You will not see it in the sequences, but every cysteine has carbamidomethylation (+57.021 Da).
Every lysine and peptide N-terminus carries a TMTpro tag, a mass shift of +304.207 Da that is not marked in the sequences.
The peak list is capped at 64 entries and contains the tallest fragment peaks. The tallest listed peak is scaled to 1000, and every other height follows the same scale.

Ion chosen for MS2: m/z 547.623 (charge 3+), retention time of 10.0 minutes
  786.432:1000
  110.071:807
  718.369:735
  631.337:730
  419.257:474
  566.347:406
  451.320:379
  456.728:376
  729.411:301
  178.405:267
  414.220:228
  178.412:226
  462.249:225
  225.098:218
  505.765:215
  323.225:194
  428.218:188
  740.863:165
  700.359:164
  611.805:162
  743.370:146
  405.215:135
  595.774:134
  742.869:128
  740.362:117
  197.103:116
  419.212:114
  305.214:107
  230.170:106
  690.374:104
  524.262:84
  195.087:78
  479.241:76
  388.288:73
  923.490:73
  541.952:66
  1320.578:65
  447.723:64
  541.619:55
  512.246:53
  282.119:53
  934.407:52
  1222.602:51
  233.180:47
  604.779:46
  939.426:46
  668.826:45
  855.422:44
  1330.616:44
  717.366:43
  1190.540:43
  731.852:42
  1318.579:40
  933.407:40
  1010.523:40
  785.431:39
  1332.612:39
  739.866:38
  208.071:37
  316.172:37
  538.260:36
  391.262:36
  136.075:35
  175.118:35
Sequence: NPDSHGYDK [0.99]
Formula: C59[13C]14H111N15[15N]4O23
Share of listed intensity explained: 74%
Cleavages seen: 7 of 8
Species: Homo sapiens
Residues whose order the peaks leave open: P2-D3
Fragment assignments:
  786.432:1000 y4
  110.071:807 immonium H
  718.369:735 b4
  631.337:730 b3
  419.257:474 b1
  566.347:406 y2
  451.320:379 y1
  456.728:376 b6(2+)
  729.411:301 y3
  178.405:267 unassigned
  414.220:228 unassigned
  178.412:226 unassigned
  462.249:225 y5(2+)
  225.098:218 internal SH
  505.765:215 y6(2+)
  323.225:194 unassigned
  428.218:188 b5(2+)
  740.863:165 unassigned
  700.359:164 b4-18
  611.805:162 y8(2+)
  743.370:146 unassigned
  405.215:135 unassigned
  595.774:134 b8(2+)
  742.869:128 unassigned
  740.362:117 unassigned
  197.103:116 internal SH-28
  419.212:114 b5-18(2+)
  305.214:107 whole tag
  230.170:106 unassigned
  690.374:104 a4
  524.262:84 unassigned
  195.087:78 internal HG
  479.241:76 unassigned
  388.288:73 unassigned
  923.490:73 y5
  541.952:66 parent-17(3+)
  1320.578:65 unassigned
  447.723:64 b6-18(2+)
  541.619:55 parent-18(3+)
  512.246:53 unassigned
  282.119:53 internal SHG
  934.407:52 unassigned
  1222.602:51 y8
  233.180:47 unassigned
  604.779:46 unassigned
  939.426:46 unassigned
  668.826:45 unassigned
  855.422:44 b5
  1330.616:44 unassigned
  717.366:43 unassigned
  1190.540:43 b8
  731.852:42 unassigned
  1318.579:40 unassigned
  933.407:40 unassigned
  1010.523:40 y6
  785.431:39 unassigned
  1332.612:39 unassigned
  739.866:38 unassigned
  208.071:37 unassigned
  316.172:37 unassigned
  538.260:36 b7(2+)
  391.262:36 a1
  136.075:35 immonium Y
  175.118:35 unassigned

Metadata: Sample origin: Homo sapiens. Sample details: strain: HCT116; material: cell lysate; extract: soluble fraction after 48-58 °C heat gradient; multiplexed treatments: water control, O-acetyl-ADP-ribose, ADP-ribose, nicotinamide, NAD, AMP (1 mM each). The peptides come from proteins digested with trypsin. For these measurements the instrument was Orbitrap Fusion Lumos and fragmentation was done by HCD.